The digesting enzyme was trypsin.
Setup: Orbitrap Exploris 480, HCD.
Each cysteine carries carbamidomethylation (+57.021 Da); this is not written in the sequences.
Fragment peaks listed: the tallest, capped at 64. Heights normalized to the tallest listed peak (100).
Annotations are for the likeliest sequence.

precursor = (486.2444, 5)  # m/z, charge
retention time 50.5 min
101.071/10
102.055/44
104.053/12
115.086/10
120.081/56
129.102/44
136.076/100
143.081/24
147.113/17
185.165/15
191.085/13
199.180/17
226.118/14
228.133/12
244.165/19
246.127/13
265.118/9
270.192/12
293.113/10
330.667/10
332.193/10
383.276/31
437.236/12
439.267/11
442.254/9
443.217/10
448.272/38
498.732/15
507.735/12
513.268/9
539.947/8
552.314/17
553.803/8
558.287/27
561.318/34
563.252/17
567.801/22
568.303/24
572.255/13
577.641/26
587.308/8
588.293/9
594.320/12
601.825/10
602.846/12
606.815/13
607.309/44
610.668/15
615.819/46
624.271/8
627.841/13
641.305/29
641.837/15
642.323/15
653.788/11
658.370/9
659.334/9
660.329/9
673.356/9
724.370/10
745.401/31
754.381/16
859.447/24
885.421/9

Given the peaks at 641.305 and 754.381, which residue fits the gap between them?
Observed difference: 113.076. Matching residue: leucine or isoleucine (L/I). Residue mass: 113.084.

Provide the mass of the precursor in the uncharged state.
2426.186 Da = 5 × (m/z − 1.00728).

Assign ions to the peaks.
y1: 147.11
y5: 641.31
y6: 754.38
y7: 885.42
y7²⁺: 443.22
y8²⁺: 507.74
y9²⁺: 572.26
y10²⁺: 653.79
b2: 270.19
b3: 383.28
b8²⁺: 448.27
b10²⁺: 561.32
y1-H2O: 129.10
y5-NH3: 624.27
y8-H2O²⁺: 498.73
y9-H2O²⁺: 563.25
b8-H2O²⁺: 439.27
b10-H2O²⁺: 552.31
internal PEKGT: 513.27
imm. E: 102.06
imm. M: 104.05
imm. Y: 136.08

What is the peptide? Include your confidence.
RLLPEKGTPEYEEMINNHEK
ID confidence: 99%

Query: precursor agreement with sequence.
Using the theoretical m/z of 486.2453, one obtains an error of -1.8 ppm.

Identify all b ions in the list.
b2, b3, b8 and b10.